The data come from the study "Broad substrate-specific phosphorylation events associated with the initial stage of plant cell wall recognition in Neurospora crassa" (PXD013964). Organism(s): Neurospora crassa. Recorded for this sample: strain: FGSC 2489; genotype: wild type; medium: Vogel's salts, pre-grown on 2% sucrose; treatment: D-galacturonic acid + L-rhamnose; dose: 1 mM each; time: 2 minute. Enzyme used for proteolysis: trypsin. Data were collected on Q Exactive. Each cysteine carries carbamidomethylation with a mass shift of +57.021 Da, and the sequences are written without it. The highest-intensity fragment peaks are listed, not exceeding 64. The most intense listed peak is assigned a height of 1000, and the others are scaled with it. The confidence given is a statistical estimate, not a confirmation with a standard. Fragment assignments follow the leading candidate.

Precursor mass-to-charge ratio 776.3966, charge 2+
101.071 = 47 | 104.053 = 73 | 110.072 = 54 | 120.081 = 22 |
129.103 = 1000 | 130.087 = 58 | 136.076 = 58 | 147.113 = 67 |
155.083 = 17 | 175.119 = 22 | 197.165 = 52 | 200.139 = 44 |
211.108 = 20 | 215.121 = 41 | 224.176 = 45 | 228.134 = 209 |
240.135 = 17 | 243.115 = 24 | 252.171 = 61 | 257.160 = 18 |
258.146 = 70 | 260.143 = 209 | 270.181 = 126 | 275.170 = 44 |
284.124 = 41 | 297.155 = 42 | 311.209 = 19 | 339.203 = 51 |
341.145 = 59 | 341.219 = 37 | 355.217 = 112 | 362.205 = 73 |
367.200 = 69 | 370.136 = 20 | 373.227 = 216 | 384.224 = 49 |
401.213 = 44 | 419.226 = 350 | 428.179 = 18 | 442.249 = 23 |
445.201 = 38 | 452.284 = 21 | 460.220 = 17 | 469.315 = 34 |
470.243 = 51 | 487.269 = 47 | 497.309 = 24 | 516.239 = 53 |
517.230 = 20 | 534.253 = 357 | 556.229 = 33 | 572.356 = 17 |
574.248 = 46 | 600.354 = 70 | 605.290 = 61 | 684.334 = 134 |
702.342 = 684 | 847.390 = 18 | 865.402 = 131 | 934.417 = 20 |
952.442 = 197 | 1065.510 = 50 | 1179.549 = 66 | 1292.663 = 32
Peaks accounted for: Imm-Q at 101.071, Imm-M at 104.053, y1-H2O at 129.103, y1-NH3 at 130.087, Imm-Y at 136.076, y1 at 147.113, internal LN-CO at 200.139, internal LN at 228.134, b2-NH3 at 243.115, y2-H2O at 257.160, y2-NH3 at 258.146, b2 at 260.143, y2 at 275.170, internal PAN[+0.9840] at 284.124, internal PAN[+0.9840]G at 341.145, internal LNI at 341.219, b3-H2O at 355.217, y3 at 362.205, b3 at 373.227, y4-H2O at 401.213, y4 at 419.226, internal PAN[+0.9840]GS at 428.179, internal KLNI at 469.315, b4-NH3 at 470.243, b4 at 487.269, y5-H2O at 516.239, y5-NH3 at 517.230, y5 at 534.253, a5 at 572.356, b5 at 600.354, y6 at 605.290, y7-H2O at 684.334, y7 at 702.342, y8-H2O at 847.390, y8 at 865.402, y9-H2O at 934.417, y9 at 952.442, y10 at 1065.510, y11 at 1179.549, y12 at 1292.663
Putative peptide: MKLNISYPAN[+0.9840]GSQK
Estimated confidence: very high
Chemical formula: C67H110N18O22S | Precursor error: +1.5 ppm | Bond coverage: 12 of 13 | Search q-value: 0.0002 | Species: Neurospora crassa | Stretches of unproven order: M1-K2